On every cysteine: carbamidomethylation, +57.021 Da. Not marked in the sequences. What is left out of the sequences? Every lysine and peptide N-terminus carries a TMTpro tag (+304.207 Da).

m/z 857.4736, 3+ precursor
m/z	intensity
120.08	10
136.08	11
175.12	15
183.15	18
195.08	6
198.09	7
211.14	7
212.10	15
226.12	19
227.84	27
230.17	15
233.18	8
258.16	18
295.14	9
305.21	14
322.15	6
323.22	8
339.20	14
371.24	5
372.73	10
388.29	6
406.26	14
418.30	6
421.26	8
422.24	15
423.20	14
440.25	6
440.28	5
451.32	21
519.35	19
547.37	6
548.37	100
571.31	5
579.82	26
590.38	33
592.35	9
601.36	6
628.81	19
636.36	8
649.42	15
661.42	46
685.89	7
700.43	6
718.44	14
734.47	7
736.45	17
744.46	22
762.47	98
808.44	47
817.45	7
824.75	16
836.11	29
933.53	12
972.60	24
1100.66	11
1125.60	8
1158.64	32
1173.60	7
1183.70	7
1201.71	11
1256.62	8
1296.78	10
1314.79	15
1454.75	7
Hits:
- TIAATPIQTLPQS[+79.9663]QSTPK (0.80)
- TIAATPIQTLPQSQS[+79.9663]TPK (0.15)
Protein: POU domain, class 2, transcription factor 1 (POU2F1, P14859)
Residues: 255-272
Identified fragments (best match):
y1 +K: 451.32
y2 +P: 548.37
y3 +T: 649.42
y4 +S: 736.45
y8: 1256.62
y8^2: 628.81
b1 +T: 406.26
b2 +I: 519.35
b3 +A: 590.38
b4 +A: 661.42
b5 +T: 762.47
b7 +PI: 972.60
b8 +Q: 1100.66
b9 +T: 1201.71
b10 +L: 1314.79
y4-H2O: 718.44
y6-H3PO4: 933.53
y8-H3PO4: 1158.64
y8-H3PO4^2: 579.82
y9-H3PO4^2: 636.36
b5-H2O: 744.46
b9-H2O: 1183.70
b10-H2O: 1296.78
a5: 734.47
internal-PI-CO: 183.15
internal-PI: 211.14
internal-PQ: 226.12
internal-PIQ: 339.20
internal-TPIQ: 440.25
whole tag: 305.21

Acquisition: Source organism: Homo sapiens. Recorded for this sample: method: TMTpro 18-plex, Orbitrap HCD MS2. Protein digestion was performed with trypsin. The fragmentation method was HCD.